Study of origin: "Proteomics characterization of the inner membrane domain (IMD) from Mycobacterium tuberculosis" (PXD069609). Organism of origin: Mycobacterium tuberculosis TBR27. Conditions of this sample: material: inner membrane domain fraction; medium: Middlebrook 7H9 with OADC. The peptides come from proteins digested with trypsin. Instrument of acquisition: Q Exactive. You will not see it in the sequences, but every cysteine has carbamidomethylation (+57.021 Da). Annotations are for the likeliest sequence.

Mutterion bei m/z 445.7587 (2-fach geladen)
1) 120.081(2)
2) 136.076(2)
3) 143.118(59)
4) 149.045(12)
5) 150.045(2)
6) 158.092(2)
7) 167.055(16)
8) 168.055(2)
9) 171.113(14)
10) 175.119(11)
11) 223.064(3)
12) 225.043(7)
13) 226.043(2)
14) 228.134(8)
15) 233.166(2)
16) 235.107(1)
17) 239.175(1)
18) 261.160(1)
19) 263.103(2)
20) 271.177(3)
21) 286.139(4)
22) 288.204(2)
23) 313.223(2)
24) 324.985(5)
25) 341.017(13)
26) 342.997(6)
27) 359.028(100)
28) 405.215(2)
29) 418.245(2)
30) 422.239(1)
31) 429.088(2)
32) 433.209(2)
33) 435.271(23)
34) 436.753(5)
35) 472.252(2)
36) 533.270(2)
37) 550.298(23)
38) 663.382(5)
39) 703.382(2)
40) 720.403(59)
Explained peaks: y1 175.12, y2 288.20, y3 435.27, y4 550.30, y5 663.38, y6 720.40, b2 171.11, b3 228.13, y1-NH3 158.09, y2-NH3 271.18, y3-NH3 418.25, y4-NH3 533.27, y6-NH3 703.38, a2 143.12, p-H2O^2 436.75, int(FL-CO) 233.17, int(DF-CO) 235.11, int(FL) 261.16, int(DF) 263.10, int(GLD) 286.14, int(GLDF) 433.21, immonium F 120.08
Potential peptides:
1. GLGLDFLR - 0.99
PTMs: none | Theoretical neutral mass: 889.5022 Da | Precursor error: +0.8 ppm | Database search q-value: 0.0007 | Species: Mycobacterium tuberculosis